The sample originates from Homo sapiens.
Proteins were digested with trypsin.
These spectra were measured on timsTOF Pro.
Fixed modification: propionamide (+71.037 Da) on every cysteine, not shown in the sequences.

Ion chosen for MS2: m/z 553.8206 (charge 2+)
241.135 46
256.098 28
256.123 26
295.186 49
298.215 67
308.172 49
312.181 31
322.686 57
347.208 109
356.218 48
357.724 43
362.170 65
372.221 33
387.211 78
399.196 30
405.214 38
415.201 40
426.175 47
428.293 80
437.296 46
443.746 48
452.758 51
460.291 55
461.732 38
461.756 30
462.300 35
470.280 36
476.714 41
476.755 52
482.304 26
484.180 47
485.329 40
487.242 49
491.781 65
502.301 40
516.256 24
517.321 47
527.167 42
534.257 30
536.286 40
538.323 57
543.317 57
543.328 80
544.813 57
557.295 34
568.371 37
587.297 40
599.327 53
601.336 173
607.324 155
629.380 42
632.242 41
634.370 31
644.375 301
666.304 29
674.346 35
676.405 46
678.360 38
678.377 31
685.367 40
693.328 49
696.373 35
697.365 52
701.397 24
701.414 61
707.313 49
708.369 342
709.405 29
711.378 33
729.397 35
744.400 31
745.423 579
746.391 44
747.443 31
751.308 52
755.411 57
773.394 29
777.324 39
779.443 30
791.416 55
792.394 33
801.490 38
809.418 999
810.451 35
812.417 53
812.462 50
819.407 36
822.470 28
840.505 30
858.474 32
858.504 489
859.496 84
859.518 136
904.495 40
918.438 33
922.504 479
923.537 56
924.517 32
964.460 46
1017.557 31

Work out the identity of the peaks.
mz,ion
347.208,y3+ +ATR
460.291,y4+ +L
607.324,y5+ +M[Oxidation]
708.369,y6+ +T
809.418,y7+ +T
405.214,y7++
922.504,y8+ +L
461.756,y8++
298.215,b3+ +AIL
543.328,y5-CH4SO+
644.375,y6-CH4SO+
745.423,y7-CH4SO+
791.416,y7-H2O+
792.394,y7-NH3+
858.504,y8-CH4SO+
904.495,y8-H2O+
482.304,b5-H2O+
544.813,prec-H2O++

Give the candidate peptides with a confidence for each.
AILTTM[Oxidation]LATR
Match probability: 0.99
Not ruled out: nothing close

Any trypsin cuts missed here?
There are none.